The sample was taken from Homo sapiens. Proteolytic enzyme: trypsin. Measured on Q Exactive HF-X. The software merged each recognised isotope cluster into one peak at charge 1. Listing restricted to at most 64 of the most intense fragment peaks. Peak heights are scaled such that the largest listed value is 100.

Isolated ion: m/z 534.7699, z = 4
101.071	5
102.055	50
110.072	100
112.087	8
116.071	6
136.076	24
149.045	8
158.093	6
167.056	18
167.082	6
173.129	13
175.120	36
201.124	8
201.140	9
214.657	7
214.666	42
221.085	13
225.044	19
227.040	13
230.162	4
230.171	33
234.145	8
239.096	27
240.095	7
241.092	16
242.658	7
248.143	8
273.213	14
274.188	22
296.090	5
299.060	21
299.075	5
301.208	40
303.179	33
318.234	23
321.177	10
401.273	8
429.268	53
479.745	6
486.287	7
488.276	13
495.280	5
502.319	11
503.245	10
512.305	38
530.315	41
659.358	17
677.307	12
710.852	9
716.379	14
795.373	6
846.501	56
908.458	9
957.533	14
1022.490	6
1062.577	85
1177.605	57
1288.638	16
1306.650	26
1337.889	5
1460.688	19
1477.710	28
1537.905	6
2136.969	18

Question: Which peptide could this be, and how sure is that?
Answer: (tmt)-AQTEGNEDSEGK(tmt)EQR
How sure: secure, 99%
Alternatives: none in contention

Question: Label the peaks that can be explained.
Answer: 101.071: Q immonium; 102.055: E immonium; 112.087: R-NH3 immonium; 158.093: y1-NH3+; 175.120: y1+; 230.171: cleaved tag; 273.213: a1+; 301.208: b1+; 303.179: y2+; 401.273: a2+; 429.268: b2+; 488.276: y6++; 502.319: a3+; 512.305: b3-H2O+; 530.315: b3+; 659.358: b4+; 710.852: y10++; 716.379: b5+; 795.373: y12-NH3++; 846.501: y5+; 957.533: y6-H2O+; 1062.577: y7+; 1177.605: y8+; 1288.638: y9-H2O+; 1306.650: y9+; 1460.688: y11-NH3+; 1477.710: y11+

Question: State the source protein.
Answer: StAR-related lipid transfer protein 7, mitochondrial (STARD7, Q9NQZ5), residues 126 to 140.

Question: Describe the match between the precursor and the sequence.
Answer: m/z calculated: 534.7697. Resulting error: +0.4 ppm.

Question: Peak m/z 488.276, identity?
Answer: The peak at m/z 488.276 is y6++: the last 6 residues (EGKEQR), charge 2+.

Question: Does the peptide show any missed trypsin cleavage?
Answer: 1 in total, after K12.